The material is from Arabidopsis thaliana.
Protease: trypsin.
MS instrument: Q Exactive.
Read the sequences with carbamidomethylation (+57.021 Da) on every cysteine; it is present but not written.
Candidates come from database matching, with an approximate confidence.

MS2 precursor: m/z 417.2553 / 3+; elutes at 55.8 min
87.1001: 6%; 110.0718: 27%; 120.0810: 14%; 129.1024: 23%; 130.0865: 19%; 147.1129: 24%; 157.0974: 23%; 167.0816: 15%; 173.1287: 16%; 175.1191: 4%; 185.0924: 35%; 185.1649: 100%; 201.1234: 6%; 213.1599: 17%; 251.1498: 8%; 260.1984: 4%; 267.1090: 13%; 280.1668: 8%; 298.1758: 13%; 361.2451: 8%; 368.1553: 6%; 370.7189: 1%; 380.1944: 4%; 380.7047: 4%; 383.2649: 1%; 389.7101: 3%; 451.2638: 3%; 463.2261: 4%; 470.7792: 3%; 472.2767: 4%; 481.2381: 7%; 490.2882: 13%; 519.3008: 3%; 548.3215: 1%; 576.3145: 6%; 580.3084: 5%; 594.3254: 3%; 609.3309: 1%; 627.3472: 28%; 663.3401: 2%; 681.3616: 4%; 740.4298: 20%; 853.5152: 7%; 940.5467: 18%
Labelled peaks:
imm(H)	110.0718
y1-H2O	129.1024
y1-NH3	130.0865
y1	147.1129
internal PS-CO	157.0974
internal PS-H2O	167.0816
internal SI-CO	173.1287
internal PS	185.0924
a2	185.1649
internal SI	201.1234
b2	213.1599
internal IH	251.1498
y2	260.1984
internal HE	267.1090
internal LPS-H2O	280.1668
internal LPS	298.1758
y3	361.2451
internal HET	368.1553
y6++	370.7189
internal IHE	380.1944
internal SIIH	451.2638
y8++	470.7792
y4-H2O	472.2767
internal IHET	481.2381
y4	490.2882
y9++	519.3008
internal PSIIH	548.3215
y5-H2O	609.3309
y5	627.3472
y6	740.4298
y7	853.5152
y8	940.5467
Candidate: VLPSIIHETLK
Confidence: 99%
PTMs: none | Molecular formula: C58H100N14O16 | Calculated mass: 1248.7442 Da | Bond coverage: 9 of 10 | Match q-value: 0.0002 | Observed mass: 1248.744 Da | Residues the ladder does not order: V1-L2